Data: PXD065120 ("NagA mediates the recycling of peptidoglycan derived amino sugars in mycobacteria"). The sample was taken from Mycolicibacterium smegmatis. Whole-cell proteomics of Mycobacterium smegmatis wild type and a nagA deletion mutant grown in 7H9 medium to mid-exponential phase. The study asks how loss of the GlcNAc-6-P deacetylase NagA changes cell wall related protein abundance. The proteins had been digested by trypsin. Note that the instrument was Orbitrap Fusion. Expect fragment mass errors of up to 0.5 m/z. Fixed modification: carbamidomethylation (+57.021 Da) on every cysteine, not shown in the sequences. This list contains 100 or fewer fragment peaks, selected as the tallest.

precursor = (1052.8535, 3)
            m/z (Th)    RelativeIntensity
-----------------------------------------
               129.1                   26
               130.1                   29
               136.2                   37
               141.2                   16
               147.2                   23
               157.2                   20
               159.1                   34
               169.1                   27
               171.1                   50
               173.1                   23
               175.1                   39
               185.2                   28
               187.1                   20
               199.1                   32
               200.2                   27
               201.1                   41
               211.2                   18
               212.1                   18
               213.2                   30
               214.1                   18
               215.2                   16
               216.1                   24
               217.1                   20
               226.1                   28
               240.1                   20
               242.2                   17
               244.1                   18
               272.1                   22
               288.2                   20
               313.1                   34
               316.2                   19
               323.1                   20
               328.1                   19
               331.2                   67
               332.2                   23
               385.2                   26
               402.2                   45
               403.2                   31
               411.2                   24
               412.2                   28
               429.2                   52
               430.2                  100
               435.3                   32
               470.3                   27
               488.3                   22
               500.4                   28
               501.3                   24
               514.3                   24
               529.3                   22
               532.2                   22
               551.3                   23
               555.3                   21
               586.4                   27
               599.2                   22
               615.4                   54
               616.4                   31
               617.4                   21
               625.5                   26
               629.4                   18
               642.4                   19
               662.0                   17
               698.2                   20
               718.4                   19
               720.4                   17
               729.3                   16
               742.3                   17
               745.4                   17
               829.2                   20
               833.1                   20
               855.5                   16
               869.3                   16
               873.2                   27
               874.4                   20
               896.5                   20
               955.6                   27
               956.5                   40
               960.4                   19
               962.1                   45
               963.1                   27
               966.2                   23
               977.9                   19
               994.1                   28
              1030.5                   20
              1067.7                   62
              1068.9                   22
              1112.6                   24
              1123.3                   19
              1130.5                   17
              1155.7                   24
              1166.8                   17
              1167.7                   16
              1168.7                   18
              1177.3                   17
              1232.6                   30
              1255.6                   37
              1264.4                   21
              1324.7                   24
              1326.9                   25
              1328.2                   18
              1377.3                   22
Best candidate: DTNVVTPSGLDAPGM[Oxidation]PFWSTPHDLAVIFR (0.98)
Modified residues: oxidation on M15
Elemental formula: C143H214N36O43S
Precursor error: +0.0 ppm
Intensity explained: 24%
Bond coverage: 12 of 28
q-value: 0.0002
From protein: D-alanyl-D-alanine carboxypeptidase (MSMEG_2433, A0QV35)
Species: Mycolicibacterium smegmatis
Order not fixed by the main ion series: D1-N3, P7-A12, P13-G14, M15-W18, P21-D23, L24-V26, I27-F28
Explained peaks: 159.1 = immonium W, 175.1 = y1+, 199.1 = b2-H2O+, 313.1 = b3-H2O+, 331.2 = b3+, 412.2 = b4-H2O+, 430.2 = b4+, 435.3 = y3+, 529.3 = b5+, 718.4 = y6+, 956.5 = a10+, 994.1 = y17++, 1067.7 = y9+, 1168.7 = y10+, 1255.6 = y11+, 1264.4 = y23++, 1324.7 = b14+